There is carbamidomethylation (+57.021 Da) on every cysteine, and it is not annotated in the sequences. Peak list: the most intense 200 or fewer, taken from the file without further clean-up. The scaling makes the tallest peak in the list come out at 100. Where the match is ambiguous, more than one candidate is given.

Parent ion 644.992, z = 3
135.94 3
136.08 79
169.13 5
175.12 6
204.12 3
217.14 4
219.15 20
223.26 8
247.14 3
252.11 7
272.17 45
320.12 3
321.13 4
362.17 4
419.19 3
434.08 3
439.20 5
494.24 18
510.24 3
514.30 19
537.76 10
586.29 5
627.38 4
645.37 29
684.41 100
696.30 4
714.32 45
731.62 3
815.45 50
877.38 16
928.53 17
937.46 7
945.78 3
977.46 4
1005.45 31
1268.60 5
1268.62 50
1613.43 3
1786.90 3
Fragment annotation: 136.08 is Y immonium, 175.12 is y1, 252.11 is b2, 272.17 is y2, 439.20 is b7^2+, 494.24 is b4, 514.30 is y4, 627.38 is y5, 684.41 is y6, 696.30 is b6-H2O, 714.32 is b6, 815.45 is y7, 877.38 is b7, 928.53 is y8, 1005.45 is b8
Best hit: HNLEYGYQLMGLIEPR 99%
Mods: none
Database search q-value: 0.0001
From protein: Uncharacterized protein (NVIE_004270, A0A060HN22)
Position in protein: 316-331
Organism: Nitrososphaera viennensis
Order taken from the database: H1-N2, L3-E4, Y5-G6, I13-E14

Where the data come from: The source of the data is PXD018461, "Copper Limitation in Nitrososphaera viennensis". The sample is from Nitrososphaera viennensis EN76. Biomass filtered, bead-beating lysis, TRIzol protein extraction, methanol/acetone wash, in-solution Lys-C/trypsin digestion, desalting; 0.5 µg peptides on EASY-Spray C18, label-free DDA HCD on Q Exactive Plus. Sample details: strain: EN76; material: cells; treatment: copper limitation (TETA chelator); time: 13 days; extract: TRIzol protein extract. Digestion of the proteins employed trypsin. Note that the instrument was Q Exactive Plus. Peaks come from MaxQuant's processed lists, in which most multiply charged fragments are given as 1+.